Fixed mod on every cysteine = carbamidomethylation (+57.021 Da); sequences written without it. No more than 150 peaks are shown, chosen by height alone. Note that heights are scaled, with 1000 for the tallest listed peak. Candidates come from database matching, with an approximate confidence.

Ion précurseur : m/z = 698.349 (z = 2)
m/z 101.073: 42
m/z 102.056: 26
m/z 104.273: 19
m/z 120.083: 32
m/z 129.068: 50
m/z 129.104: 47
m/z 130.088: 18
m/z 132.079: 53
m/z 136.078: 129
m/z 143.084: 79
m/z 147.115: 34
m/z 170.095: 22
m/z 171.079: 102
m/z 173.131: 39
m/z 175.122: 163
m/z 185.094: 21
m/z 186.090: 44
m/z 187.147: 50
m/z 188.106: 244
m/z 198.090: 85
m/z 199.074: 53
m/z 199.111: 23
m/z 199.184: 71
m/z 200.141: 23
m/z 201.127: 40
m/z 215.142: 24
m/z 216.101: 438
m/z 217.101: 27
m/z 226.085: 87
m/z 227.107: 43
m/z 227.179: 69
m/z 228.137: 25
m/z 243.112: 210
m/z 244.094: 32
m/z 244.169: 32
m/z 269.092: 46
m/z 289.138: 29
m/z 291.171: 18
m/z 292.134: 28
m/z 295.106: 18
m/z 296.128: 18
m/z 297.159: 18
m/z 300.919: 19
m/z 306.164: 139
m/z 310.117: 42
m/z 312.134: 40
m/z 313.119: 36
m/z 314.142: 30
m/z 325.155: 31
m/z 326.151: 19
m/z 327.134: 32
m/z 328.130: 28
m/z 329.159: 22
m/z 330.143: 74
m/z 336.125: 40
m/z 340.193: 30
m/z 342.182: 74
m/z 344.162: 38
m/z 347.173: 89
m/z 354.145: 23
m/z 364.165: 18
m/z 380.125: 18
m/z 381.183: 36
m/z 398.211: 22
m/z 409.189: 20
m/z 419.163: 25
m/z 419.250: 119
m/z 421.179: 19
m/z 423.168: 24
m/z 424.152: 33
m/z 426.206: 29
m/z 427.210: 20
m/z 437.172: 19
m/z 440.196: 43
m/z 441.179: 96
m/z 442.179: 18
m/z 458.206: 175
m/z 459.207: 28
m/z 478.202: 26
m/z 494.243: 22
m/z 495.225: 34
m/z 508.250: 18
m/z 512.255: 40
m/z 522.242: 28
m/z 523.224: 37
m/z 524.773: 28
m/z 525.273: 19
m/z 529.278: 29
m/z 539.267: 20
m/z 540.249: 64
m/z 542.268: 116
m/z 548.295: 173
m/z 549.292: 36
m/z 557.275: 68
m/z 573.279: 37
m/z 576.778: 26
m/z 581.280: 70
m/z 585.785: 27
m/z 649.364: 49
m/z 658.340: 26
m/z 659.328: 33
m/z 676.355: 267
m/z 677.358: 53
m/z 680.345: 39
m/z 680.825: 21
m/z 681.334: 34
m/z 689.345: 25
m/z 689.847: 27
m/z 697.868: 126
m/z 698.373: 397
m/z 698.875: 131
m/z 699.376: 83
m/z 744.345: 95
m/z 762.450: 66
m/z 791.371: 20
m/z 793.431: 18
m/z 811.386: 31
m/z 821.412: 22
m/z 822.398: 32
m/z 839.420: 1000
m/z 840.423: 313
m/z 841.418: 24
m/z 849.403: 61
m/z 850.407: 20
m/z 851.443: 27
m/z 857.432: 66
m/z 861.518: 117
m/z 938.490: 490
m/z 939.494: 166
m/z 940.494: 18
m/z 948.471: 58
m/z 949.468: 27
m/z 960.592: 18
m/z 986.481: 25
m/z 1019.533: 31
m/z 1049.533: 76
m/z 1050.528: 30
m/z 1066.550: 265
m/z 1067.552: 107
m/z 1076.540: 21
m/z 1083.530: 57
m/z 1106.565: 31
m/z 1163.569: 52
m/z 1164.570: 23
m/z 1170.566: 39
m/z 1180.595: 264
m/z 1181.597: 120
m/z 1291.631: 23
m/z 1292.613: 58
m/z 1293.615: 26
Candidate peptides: {"NTNQVYQEIMR": "99%"}
Theoretical neutral mass: 1394.6612 Da; Explained intensity: 60%; Backbone bonds with an ion: 9 of 10; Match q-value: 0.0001; Observed mass: 1394.683 Da
Peak annotations:
839.420 → y6
938.490 → y7
216.101 → b2
840.423 → y6 13C
676.355 → y5
1066.550 → y8
1180.595 → y9
188.106 → a2
243.112 → int(NQ)
458.206 → b4
548.295 → y4
939.494 → y7 13C
175.122 → y1
306.164 → y2
136.078 → imm Y
1181.597 → y9 13C
419.250 → y3
1067.552 → y8 13C
441.179 → b4-NH3
198.090 → b2-H2O
1049.533 → y8-NH3
330.143 → b3
342.182 → int(NQV)
557.275 → b5
540.249 → b5-NH3
677.358 → y5 13C
199.074 → b2-NH3
1163.569 → y9-NH3
440.196 → b4-H2O
101.073 → imm Q
312.134 → b3-H2O
344.162 → int(TNQ)
313.119 → b3-NH3
659.328 → y5-NH3
822.398 → y6-NH3
1050.528 → y8-NH3 13C
529.278 → a5
289.138 → y2-NH3
292.134 → int(YQ)
459.207 → b4 13C
524.773 → y8-H2O²⁺
689.847 → parent-H2O²⁺ 13C
102.056 → imm E
658.340 → y5-H2O
228.137 → int(QV)
689.345 → parent-H2O²⁺
1164.570 → y9-NH3 13C
200.141 → int(QV-CO)
821.412 → y6-H2O
539.267 → b5-H2O
421.179 → int(YQE)
525.273 → y8-H2O²⁺ 13C
326.151 → int(TNQ-H2O)
940.494 → y7 13C2
442.179 → b4-NH3 13C
Further peaks fit a co-eluting peptide: YGDTVVLTASVGSK (2+, m/z 698.88): y1 147.115, y3 291.171, b3 336.125, b4 437.172, y7 649.364, y8 762.450, y9 861.518, y10 960.592

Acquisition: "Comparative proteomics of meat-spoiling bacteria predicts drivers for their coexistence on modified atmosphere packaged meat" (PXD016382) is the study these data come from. Sample conditions: material: bacterial cells; medium: meat simulation medium; time: exponential growth phase. The digesting enzyme was trypsin. Acquisition details: instrument Q Exactive HF-X, fragmentation HCD.